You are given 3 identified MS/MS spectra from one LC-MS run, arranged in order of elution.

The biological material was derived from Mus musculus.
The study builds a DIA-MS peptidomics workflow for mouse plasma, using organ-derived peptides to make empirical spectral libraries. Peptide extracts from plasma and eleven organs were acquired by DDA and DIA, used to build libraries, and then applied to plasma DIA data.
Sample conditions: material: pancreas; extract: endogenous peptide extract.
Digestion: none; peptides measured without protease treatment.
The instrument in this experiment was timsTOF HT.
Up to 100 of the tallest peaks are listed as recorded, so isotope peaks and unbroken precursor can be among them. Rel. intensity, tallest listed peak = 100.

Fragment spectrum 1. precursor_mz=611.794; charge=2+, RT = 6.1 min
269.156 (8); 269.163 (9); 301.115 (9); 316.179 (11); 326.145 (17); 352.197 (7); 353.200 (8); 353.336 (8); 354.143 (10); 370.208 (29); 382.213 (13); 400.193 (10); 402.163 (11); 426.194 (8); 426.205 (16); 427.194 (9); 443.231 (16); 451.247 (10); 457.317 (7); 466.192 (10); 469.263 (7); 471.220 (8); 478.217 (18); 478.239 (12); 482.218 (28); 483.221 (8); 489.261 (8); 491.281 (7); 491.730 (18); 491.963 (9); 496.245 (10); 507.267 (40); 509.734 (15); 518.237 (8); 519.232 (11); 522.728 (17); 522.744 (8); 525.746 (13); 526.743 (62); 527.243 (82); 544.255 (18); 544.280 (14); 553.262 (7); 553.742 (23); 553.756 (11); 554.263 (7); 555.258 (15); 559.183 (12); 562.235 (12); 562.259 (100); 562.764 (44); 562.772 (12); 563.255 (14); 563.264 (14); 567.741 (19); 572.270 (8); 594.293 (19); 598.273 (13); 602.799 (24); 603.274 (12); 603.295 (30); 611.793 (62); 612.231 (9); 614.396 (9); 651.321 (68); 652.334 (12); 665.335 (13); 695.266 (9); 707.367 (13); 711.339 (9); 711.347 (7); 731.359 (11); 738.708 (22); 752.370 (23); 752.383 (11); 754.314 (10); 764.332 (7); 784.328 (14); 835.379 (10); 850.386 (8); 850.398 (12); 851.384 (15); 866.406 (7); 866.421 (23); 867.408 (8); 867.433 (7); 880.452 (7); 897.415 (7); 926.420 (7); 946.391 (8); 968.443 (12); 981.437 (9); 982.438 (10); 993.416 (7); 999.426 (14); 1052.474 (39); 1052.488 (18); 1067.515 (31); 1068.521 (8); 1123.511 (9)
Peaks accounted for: y11^2+ (562.259); y10^2+ M+1 (527.243); y6 (651.321); y10^2+ (526.743); precursor^2+ (611.793); y11^2+ M+1 (562.764); y4 (507.267); y10 (1052.474); b11 (1067.515); y3 (370.208); y9-18^2+ (482.218); y11-17^2+ (553.742); y7 (752.370); y5 (594.293); int(SHT) (326.145); y11^2+ M+2 (563.264); b11-17^2+ (525.746); precursor-17^2+ (603.274); int(ADNT) (402.163); b9-18 (835.379); y9 M+1 (982.438); y2 (269.163); int(ADN) (301.115); b9^2+ (427.194); y9 (981.437); y11 (1123.511); b5 (471.220); y4-18 (489.261); b11 M+1 (1068.521); b6 (572.270); y8 M+1 (867.408); y8 (866.406); y3-18 (352.197); y11-18^2+ (553.262)
Best candidate: VAADNTGSHTLH [0.99]
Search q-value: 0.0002; Taxon: Mus musculus; Residues whose order the peaks leave open: none

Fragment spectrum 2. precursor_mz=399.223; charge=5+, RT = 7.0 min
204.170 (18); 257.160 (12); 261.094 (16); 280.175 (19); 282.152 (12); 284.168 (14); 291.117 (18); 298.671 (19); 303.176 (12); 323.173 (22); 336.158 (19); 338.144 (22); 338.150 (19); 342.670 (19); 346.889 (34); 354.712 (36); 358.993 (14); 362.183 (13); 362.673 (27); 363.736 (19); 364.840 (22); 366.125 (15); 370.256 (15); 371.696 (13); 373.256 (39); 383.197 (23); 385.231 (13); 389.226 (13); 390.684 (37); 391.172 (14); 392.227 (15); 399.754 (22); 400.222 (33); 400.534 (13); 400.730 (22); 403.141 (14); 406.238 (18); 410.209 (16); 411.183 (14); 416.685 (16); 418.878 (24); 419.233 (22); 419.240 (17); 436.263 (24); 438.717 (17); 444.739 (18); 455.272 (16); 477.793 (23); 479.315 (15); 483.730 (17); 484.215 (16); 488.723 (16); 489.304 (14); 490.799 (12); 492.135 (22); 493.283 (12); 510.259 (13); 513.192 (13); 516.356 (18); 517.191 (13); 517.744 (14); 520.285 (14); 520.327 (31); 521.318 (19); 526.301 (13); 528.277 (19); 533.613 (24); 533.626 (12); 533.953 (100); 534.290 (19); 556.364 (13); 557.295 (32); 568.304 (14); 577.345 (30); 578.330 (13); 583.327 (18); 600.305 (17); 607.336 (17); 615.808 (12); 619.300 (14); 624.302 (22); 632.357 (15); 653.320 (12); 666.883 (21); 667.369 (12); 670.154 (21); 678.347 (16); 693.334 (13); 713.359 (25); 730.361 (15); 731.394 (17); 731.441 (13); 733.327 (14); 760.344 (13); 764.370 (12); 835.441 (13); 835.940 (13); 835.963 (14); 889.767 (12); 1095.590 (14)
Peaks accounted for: y3 (373.256); y15^3+ (557.295); y4 (520.327); y5 (577.345); y8-18^2+ (436.263); y14^3+ (533.613); y12^2+ (666.883); b8^2+ (438.717); y13^2+ (731.394); y15^2+ (835.441); y15^2+ M+1 (835.940); y2-17 (257.160)
Best candidate: KPPAHEESRAPSKGFVVR [0.90]
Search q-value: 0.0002; Taxon: Mus musculus; Residues whose order the peaks leave open: K1-P3, E7-S8, R9-K13, V16-R18

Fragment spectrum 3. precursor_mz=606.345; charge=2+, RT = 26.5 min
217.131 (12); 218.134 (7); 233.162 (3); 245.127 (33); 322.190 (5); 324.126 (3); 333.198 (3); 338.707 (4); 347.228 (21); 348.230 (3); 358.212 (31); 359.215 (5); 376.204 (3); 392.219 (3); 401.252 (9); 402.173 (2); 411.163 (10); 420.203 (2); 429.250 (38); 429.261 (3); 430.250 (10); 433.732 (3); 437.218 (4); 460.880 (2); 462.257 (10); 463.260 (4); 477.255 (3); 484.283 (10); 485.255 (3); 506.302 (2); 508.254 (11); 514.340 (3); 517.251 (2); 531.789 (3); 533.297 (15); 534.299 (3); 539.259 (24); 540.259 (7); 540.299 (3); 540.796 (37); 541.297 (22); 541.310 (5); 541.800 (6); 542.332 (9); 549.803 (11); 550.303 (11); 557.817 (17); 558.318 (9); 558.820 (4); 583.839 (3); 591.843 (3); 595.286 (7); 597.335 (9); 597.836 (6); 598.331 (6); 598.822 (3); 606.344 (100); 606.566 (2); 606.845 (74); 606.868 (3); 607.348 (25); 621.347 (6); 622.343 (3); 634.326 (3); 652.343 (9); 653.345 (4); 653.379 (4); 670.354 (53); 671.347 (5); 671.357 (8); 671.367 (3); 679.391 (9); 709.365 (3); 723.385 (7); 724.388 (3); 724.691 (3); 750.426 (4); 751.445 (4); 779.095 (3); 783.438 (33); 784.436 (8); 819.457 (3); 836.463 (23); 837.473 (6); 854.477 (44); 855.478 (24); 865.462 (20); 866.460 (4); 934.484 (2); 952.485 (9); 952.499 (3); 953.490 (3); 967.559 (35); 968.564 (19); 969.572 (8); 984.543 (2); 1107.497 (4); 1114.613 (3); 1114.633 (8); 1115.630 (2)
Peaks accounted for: precursor^2+ (606.344); precursor^2+ M+1 (606.845); y6 (670.354); y8 (854.477); b4 (429.250); b10^2+ (540.796); y9 (967.559); y7 (783.438); b2 (245.127); b3 (358.212); precursor^2+ M+2 (607.348); y8 M+1 (855.478); y8-18 (836.463); b10^2+ M+1 (541.297); y3 (347.228); b8 (865.462); y9 M+1 (968.564); y10^2+ (557.817); y5 (533.297); a2 (217.131); b4 M+1 (430.250); int(HADS) (411.163); y4 (462.257); y9^2+ (484.283); y10^2+ M+1 (558.318); b6 (679.391); a4 (401.252); b5 (542.332); precursor-18^2+ (597.335); b9 (952.485); y6-18 (652.343); y10 (1114.633); y6 M+1 (671.357); y7 M+1 (784.436); y9 M+2 (969.572); y8-18 M+1 (837.473); b10^2+ M+2 (541.800); precursor-18^2+ M+1 (597.836); int(AIH) (322.190); b3 M+1 (359.215); int(IHAD) (437.218); b7 (750.426); y10^2+ M+2 (558.820); y4 M+1 (463.260); b8 M+1 (866.460); y6-18 M+1 (653.345); y3 M+1 (348.230); a5 (514.340); b9 M+1 (953.490); b10-18^2+ (531.789); y5 M+1 (534.299); y7^2+ (392.219); y10 M+1 (1115.630); b9-18 (934.484)
Best candidate: PFIAIHADSKL [0.99]
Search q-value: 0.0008; Residues whose order the peaks leave open: none